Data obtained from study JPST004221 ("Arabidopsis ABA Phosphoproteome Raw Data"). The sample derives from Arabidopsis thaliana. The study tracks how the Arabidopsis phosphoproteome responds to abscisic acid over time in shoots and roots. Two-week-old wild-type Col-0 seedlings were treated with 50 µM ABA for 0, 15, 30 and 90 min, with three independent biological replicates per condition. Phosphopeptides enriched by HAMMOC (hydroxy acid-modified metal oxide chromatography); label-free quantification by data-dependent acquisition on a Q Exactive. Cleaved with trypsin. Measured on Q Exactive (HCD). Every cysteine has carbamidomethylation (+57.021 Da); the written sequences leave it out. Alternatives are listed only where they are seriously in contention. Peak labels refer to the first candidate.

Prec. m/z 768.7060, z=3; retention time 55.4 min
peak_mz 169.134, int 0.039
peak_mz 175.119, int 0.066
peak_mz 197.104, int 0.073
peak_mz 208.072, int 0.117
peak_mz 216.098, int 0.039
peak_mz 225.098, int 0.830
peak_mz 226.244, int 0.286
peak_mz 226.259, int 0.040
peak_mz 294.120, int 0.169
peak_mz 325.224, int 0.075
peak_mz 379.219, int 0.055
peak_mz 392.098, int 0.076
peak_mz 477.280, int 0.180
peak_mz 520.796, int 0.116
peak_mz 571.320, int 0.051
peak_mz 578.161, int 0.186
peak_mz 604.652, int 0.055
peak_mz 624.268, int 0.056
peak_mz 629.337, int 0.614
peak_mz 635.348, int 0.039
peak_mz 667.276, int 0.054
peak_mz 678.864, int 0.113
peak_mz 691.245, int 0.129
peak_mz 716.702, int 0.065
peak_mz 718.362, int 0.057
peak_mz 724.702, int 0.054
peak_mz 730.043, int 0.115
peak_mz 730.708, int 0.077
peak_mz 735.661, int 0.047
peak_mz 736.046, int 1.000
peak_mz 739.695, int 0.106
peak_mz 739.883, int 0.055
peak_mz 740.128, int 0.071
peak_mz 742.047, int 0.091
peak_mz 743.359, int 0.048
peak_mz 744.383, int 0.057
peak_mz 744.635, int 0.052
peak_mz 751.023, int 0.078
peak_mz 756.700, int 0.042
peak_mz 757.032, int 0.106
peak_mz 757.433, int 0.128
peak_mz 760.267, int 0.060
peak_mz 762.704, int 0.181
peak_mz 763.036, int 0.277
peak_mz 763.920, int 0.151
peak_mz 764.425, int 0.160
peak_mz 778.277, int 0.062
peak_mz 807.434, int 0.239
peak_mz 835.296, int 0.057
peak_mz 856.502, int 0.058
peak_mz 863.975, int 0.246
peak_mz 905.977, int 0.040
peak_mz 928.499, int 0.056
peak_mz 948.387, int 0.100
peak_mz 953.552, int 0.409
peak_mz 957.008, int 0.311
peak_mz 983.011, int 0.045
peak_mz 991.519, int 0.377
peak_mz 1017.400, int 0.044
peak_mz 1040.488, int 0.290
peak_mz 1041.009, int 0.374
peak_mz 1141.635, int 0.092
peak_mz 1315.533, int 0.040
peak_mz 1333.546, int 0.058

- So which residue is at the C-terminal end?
  Residue: arginine (R).

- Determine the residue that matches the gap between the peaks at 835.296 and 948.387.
  The spacing comes out at 113.091. That corresponds to leucine or isoleucine (L/I), residue mass 113.084.

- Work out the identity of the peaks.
  736.05 → p-H3PO4(3+)
225.10 → b2
629.34 → y6
953.55 → y9
991.52 → y20-H3PO4(2+)
957.01 → y19(2+)
763.04 → p-NH3(3+)
863.98 → y17(2+)
807.43 → y16(2+)
578.16 → b5
762.70 → p-H2O(3+)
477.28 → y9(2+)
294.12 → b3-H3PO4
764.43 → y15(2+) isotope
763.92 → y15(2+)
691.25 → b6
757.43 → y7
520.80 → y10(2+)
678.86 → y13(2+)
739.70 → y21(3+)
948.39 → b9
1141.64 → y11
392.10 → b3
325.22 → int. PVK
197.10 → a2
175.12 → y1
778.28 → b7
760.27 → b7-H2O
1333.55 → b13-H2O
856.50 → y8
835.30 → b8
928.50 → y18(2+)
379.22 → y7(2+)
667.28 → b13-H2O(2+)
571.32 → y11(2+)
1017.40 → b10-H2O
216.10 → int. SQ
635.35 → y12(2+)

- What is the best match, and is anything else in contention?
  1. SHS[+79.9663]GELSGLSQTSPVKPGSVNR [firm]